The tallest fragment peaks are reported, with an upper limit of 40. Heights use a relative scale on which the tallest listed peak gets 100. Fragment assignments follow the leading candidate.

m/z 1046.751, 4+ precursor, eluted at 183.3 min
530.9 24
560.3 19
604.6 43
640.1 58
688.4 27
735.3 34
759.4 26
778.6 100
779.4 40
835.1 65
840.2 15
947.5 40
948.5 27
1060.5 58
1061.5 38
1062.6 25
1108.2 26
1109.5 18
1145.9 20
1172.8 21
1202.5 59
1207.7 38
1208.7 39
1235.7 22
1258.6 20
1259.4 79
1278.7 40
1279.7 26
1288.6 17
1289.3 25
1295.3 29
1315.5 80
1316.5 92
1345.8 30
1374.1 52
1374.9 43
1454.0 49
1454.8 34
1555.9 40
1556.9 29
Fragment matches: 560.3: y(6); 688.4: y(7); 759.4: y(8); 1345.8: y(13); 1555.9: y(15); 778.6: y(15)^2; 835.1: y(16)^2; 1374.1: y(26)^2; 1454.0: y(27)^2; 735.3: b(5); 947.5: b(7); 1060.5: b(8); 530.9: b(8)^2; 1278.7: b(10); 1145.9: b(19)^2; 1202.5: b(20)^2; 1258.6: b(21)^2; 1315.5: b(22)^2; 1207.7: b(9) or y(23)^2; 1061.5: b(8) 13C; 1279.7: b(10) 13C; 1556.9: y(15) 13C
Suggested sequence: [+229.1629]-MATSDPDIFAC[+57.0215]GDC[+57.0215]AEFDGLLLPLWNNATAQGTVAGR [0.90]
Chemical formula: C178[13C]4H280N47[15N]O59S3
Calculated monoisotopic mass: 4182.9652 Da
Share of listed intensity explained: 58%
Cleavages seen: 13 of 36
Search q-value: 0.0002
Protein match: Flavo-diiron protein FprA1 (PAPYR_9608, A0ABQ8UF57)
Protein positions: 1201-1237
Protein's organism: Paratrimastix pyriformis
Precursor neutral mass: 4182.975 Da
Order not shown by the fragments: M1-D5, P6-D7, F9-A10, G12-G19, P23-L24, W25-T29, G32-R37

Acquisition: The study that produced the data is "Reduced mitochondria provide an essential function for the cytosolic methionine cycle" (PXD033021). The sample derives from Paratrimastix pyriformis. Proteolysis was carried out with trypsin. Mass spectrometer Orbitrap Fusion, fragmentation CID. Expect fragment mass errors of up to 0.5 m/z.